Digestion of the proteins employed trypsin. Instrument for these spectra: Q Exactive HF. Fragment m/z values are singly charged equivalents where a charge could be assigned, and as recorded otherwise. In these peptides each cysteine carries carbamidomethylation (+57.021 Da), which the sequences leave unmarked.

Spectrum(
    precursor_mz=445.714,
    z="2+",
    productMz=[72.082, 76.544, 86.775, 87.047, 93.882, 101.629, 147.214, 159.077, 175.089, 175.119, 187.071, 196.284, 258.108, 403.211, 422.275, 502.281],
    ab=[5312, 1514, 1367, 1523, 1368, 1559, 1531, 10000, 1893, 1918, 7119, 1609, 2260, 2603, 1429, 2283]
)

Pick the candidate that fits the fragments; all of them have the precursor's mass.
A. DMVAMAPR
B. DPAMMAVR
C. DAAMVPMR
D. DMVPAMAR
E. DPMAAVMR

Answer: C

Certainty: firm, 99%
Explained peaks:
175.119  y1
403.211  y3
502.281  y4
187.071  b2
258.108  b3
159.077  a2
72.082  imm V